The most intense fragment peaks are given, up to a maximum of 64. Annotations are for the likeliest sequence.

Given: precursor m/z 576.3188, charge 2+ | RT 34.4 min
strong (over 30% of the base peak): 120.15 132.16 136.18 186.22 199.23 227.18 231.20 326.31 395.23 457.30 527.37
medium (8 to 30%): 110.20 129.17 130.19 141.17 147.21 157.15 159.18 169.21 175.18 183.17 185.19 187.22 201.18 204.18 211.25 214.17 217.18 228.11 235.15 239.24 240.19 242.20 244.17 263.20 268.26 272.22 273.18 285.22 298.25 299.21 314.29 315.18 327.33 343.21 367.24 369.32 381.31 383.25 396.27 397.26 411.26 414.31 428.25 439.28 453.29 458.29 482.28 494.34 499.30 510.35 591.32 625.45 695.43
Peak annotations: {"y1": 132.16, "a2": 157.15, "b2": 185.19, "y2": 231.20, "b3": 314.29, "b4-NH3": 411.26, "b4": 428.25, "y4-H2O": 439.28, "y4": 457.30, "y4 isotope": 458.29, "y5-H2O or b5-NH3": 510.35, "b5": 527.37, "y6": 625.45, "b7": 695.43}
Best match: LAENVPAPEVL
Assignment confidence: secure
Elemental formula: C52H86N12O17
Calculated mass: 1150.6234 Da
Matched intensity: 23%
Bonds covered: 7 of 10
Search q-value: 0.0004
Protein's organism: Apis mellifera
Precursor neutral mass: 1150.623 Da
Order taken from the database: L1-A2, P6-A7, P8-E9

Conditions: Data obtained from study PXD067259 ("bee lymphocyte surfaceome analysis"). Sample: Apis mellifera. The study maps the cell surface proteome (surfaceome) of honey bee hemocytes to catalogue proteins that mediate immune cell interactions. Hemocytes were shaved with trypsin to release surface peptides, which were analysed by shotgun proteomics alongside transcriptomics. Sample conditions: material: hemocytes; extract: cell-surface tryptic shaving peptides. Enzyme used for proteolysis: trypsin. Instrument: Orbitrap Exploris 240, HCD. Fragments were measured at unit resolution, so match them within 0.5 m/z.